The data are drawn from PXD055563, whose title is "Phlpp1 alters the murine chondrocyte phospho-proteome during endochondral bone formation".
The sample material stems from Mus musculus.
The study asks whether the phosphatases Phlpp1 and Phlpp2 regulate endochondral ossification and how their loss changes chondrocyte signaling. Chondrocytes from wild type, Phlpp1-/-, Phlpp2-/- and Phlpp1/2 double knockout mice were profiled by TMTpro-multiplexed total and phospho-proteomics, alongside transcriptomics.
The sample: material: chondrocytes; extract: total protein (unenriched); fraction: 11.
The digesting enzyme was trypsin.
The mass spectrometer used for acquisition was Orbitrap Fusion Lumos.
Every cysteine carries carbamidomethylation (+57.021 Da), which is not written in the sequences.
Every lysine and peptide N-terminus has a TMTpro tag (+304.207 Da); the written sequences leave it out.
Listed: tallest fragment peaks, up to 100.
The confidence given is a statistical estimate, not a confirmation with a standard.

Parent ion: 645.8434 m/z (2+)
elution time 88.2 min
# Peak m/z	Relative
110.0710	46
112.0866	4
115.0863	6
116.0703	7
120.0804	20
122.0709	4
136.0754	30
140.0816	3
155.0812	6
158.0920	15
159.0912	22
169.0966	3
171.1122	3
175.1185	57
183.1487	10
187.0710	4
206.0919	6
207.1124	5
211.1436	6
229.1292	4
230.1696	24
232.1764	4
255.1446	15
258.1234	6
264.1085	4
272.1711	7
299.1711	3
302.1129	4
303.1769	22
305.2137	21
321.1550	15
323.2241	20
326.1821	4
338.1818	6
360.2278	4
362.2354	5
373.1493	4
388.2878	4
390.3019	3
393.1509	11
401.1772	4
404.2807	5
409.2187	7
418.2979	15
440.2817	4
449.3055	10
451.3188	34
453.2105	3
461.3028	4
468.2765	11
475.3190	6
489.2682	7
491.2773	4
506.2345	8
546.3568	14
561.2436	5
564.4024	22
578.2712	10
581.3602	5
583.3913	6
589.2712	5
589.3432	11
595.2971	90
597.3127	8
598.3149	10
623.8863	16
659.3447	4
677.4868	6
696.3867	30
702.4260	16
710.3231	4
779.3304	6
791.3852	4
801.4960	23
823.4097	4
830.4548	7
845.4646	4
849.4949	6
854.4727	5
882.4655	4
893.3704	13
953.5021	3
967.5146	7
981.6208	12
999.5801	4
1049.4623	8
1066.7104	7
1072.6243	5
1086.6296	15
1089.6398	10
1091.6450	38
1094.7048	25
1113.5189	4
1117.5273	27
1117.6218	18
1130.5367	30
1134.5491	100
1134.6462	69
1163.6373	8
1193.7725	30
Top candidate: YLDWAYR
Confidence: 0.99
Other possibilities: none close
Modified residues: only the fixed ones; Chemical formula: C56[13C]7H88N12[15N]2O15; Mass error: -0.5 ppm; Backbone bonds with an ion: 6 of 6; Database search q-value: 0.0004; Protein match: U3 small nucleolar RNA-associated protein 6 homolog (Utp6, Q8VCY6); Protein positions: 481-487; Protein's organism: Mus musculus; Observed mass: 1289.672 Da; Order not shown by the fragments: none
Peak identities:
* 175.1185 = y1
* 338.1818 = y2
* 409.2187 = y3
* 595.2971 = y4
* 710.3231 = y5
* 823.4097 = y6
* 468.2765 = b1
* 581.3602 = b2
* 696.3867 = b3
* 882.4655 = b4
* 953.5021 = b5
* 158.0920 = y1-NH3
* 321.1550 = y2-NH3
* 578.2712 = y4-NH3
* 440.2817 = a1
* 854.4727 = a4
* 373.1493 = DWA internal
* 112.0866 = imm R-NH3
* 136.0754 = imm Y
* 159.0912 = imm W
* 305.2137 = whole tag